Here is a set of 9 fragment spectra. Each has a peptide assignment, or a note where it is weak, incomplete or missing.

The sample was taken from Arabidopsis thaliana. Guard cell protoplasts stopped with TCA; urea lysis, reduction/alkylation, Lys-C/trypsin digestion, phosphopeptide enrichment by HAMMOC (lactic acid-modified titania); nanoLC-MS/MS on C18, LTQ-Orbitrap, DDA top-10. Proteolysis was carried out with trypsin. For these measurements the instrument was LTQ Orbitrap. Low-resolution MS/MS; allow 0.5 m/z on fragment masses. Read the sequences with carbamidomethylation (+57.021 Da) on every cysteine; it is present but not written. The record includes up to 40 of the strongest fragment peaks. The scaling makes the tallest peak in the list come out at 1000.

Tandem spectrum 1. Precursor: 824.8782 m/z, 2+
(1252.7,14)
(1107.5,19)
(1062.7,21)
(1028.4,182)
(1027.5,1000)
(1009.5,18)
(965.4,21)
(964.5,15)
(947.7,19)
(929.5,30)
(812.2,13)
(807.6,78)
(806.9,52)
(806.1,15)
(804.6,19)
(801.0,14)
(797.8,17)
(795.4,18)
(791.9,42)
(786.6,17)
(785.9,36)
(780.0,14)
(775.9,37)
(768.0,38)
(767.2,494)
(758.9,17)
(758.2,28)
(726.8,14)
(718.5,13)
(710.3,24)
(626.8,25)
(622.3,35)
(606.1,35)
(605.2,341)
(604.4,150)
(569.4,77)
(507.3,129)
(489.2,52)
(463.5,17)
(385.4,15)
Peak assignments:
- 569.4: y5
- 604.4: b5-18
- 605.2: b5-17
- 606.1: b5-17 iso1
- 622.3: b5
- 626.8: y11^2
- 710.3: y12^2
- 718.5: b7-98
- 929.5: y9-98
- 1027.5: y9
- 1028.4: y9 iso1
Best match: QTS[+79.9663]PKPPPS[+79.9663]PSPLR
Conf.: 0.85
Other possibilities: QTS[+79.9663]PKPPPSPS[+79.9663]PLR (0.05)
These differ only in where the modification sits.
Mass error: -0.3 ppm; Taxon: Arabidopsis thaliana; Order not shown by the fragments: Q1-T2, P4-K5, P6-S9, P10-R14

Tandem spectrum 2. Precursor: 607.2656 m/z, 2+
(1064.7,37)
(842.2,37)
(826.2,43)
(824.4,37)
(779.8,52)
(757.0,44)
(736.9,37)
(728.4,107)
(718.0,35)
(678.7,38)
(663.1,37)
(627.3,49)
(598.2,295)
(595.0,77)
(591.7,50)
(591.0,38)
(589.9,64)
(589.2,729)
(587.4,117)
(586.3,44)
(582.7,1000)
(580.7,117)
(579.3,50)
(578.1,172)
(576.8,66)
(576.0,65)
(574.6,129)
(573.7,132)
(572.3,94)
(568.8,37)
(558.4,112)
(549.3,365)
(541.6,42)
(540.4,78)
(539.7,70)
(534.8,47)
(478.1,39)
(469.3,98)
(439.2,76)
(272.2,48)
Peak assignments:
- 272.2: y2
- 439.2: y3
- 469.3: b4-17
- 540.4: y4
- 558.4: parent-98^2
- 587.4: b5
- 598.2: parent-18^2
- 627.3: y5
- 728.4: y6
- 824.4: y7-18
Best match: [-17.0265]-QFLNTSTS[+79.9663]PR
Conf.: 0.95
Mass error: -0.8 ppm; Order not shown by the fragments: Q1-N4, P9-R10

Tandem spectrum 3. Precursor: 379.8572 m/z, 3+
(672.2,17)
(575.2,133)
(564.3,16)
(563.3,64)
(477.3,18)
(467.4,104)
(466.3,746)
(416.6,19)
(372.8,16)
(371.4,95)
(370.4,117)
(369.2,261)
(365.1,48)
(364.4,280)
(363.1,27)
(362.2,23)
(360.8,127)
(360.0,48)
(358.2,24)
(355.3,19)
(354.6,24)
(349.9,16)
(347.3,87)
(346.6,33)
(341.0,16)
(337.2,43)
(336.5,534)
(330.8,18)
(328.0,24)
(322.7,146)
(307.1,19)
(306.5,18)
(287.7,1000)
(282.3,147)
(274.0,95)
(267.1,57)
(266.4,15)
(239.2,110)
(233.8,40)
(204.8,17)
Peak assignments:
- 233.8: y4^2
- 239.2: b5-98^2
- 282.3: y5^2
- 287.7: b6-98^2
- 336.5: b6^2 or b7-98^2
- 347.3: parent-98^3
- 363.1: b3-18
- 369.2: y3
- 466.3: y4
- 467.4: y4 iso1
- 477.3: b5-98
- 563.3: y5
- 564.3: y5 iso1
- 575.2: b5
Best match: GRS[+79.9663]PPPPPPR
Conf.: 0.90
Mass error: +0.5 ppm; Order not shown by the fragments: G1-P5, P8-R10

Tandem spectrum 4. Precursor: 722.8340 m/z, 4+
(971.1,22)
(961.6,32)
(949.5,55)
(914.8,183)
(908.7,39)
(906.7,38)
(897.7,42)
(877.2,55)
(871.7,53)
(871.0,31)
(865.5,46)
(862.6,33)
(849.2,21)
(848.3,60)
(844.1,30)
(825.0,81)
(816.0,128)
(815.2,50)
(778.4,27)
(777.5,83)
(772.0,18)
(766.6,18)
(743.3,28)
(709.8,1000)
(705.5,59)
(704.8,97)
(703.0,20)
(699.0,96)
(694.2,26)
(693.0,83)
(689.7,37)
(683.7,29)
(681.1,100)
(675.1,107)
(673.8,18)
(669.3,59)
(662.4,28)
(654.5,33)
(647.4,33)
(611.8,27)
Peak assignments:
- 662.4: y6
- 681.1: b17^3
- 693.0: b12-18^2
- 704.8: b18^3
- 705.5: b6-98
- 777.5: y7
- 778.4: y7 iso1
- 816.0: b14-18^2
- 825.0: b14^2
- 949.5: y9
Best match: ERPRS[+79.9663]PPTNSLSMDYQTADSESVLK
Conf.: 0.45
Other possibilities: ERPRSPPTNSLS[+79.9663]MDYQTADSESVLK (0.30); ERPRSPPTNS[+79.9663]LSMDYQTADSESVLK (0.15); something unlisted (0.10)
These differ only in where the modification sits.

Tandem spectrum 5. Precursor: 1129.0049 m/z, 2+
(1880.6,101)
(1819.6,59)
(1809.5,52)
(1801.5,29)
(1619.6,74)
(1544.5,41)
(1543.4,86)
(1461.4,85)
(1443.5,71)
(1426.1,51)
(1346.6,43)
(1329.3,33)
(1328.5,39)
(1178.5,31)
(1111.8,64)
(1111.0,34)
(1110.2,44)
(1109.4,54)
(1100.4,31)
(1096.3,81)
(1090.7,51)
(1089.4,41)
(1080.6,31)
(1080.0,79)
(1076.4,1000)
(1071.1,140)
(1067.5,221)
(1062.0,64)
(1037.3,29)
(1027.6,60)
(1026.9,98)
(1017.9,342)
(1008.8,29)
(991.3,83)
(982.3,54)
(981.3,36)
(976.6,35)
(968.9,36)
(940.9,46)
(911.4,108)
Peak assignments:
- 911.4: b10
- 981.3: y10
- 1109.4: b12
- 1110.2: b12 iso1
- 1178.5: b13-98
- 1443.5: y14-18
- 1461.4: y14
- 1543.4: b16-98
- 1544.5: b16-98 iso1
- 1619.6: y16
- 1801.5: y18-18
- 1809.5: b18
- 1819.6: y18
- 1880.6: b19
Best match: VGPAISLSADPTS[+79.9663]PTS[+79.9663]PAATAVS
Conf.: 0.75
Other possibilities: VGPAISLSADPTS[+79.9663]PT[+79.9663]SPAATAVS (0.05); something unlisted (0.20)
These differ only in where the modification sits.

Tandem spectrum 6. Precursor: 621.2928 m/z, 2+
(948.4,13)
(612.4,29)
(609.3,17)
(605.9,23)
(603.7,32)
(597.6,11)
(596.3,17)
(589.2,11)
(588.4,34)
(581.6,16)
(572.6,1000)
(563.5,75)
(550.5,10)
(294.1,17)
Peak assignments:
- 294.1: b2
- 572.6: parent-98^2
- 612.4: parent-18^2
Best match: RHSVS[+79.9663]FATTR
Conf.: 0.20
Other possibilities: RHS[+79.9663]VSFATTR (0.20); RHSVSFAT[+79.9663]TR (0.10); RHSVSFATT[+79.9663]R (0.10); something unlisted (0.40)
These differ only in where the modification sits.

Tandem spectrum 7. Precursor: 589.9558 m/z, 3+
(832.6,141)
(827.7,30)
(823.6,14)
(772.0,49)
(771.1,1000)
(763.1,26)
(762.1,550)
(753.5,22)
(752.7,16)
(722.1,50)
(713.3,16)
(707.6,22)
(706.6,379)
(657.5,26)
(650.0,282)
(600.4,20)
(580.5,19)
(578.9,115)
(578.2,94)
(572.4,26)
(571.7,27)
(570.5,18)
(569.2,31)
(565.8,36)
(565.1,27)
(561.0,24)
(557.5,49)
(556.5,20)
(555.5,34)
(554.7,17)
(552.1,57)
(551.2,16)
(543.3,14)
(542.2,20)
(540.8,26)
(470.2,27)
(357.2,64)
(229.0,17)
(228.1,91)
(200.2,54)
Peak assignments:
- 200.2: a2
- 228.1: b2
- 357.2: b3
- 470.2: b4
- 569.2: b5
- 600.4: y11^2
- 650.0: y12^2
- 657.5: y13-98^2
- 706.6: y13^2
- 722.1: y14-98^2
- 753.5: b7-17
- 762.1: y14-18^2 or b15-98^2
- 771.1: y14^2
- 827.7: y15^2
Best match: NLEIVNSSSPSS[+79.9663]PTKK
Conf.: 0.45
Other possibilities: NLEIVNSSS[+79.9663]PSSPTKK (0.35); NLEIVNSS[+79.9663]SPSSPTKK (0.10); NLEIVNSSSPS[+79.9663]SPTKK (0.05)
These differ only in where the modification sits.
Taxon: Arabidopsis thaliana

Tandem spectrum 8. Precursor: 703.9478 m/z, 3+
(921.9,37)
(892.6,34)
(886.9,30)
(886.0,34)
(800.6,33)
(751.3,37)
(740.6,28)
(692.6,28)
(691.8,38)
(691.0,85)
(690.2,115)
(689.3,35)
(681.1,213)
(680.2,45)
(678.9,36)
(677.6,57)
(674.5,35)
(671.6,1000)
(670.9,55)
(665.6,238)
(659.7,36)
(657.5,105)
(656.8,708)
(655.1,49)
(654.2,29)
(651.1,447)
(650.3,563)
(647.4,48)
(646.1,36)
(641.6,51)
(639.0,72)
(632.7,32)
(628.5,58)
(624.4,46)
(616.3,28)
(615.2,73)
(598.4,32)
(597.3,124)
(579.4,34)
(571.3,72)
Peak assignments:
- 615.2: b7-98
- 616.3: b7-98 iso1
- 647.4: y5
- 650.3: y11-98^2 or y10^2
- 665.6: b12-18^2
- 671.6: parent-98^3
Best match: TS[+79.9663]AGNSDPRTS[+79.9663]NDLEMVR
Conf.: 0.45
Other possibilities: T[+79.9663]SAGNSDPRTS[+79.9663]NDLEMVR (0.15); TS[+79.9663]AGNSDPRT[+79.9663]SNDLEMVR (0.15); T[+79.9663]SAGNSDPRT[+79.9663]SNDLEMVR (0.05); something unlisted (0.20)
These differ only in where the modification sits.

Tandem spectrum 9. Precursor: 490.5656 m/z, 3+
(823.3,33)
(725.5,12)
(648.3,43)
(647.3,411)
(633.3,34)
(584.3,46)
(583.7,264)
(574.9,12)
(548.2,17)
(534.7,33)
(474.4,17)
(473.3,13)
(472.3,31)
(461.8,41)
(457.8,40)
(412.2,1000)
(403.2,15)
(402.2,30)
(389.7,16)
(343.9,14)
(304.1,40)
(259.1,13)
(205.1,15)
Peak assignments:
- 412.2: y7^2
- 461.8: y8^2
- 548.2: b5
- 583.7: y10^2 or b11^2
- 633.3: y11^2
- 647.3: b6
- 823.3: y7
Best match: GFVPFVPGS[+79.9663]PTER
Conf.: 0.85
Other possibilities: something unlisted (0.15)
Mass error: -0.1 ppm; Order not shown by the fragments: G1-F2, V3-F5, P7-R13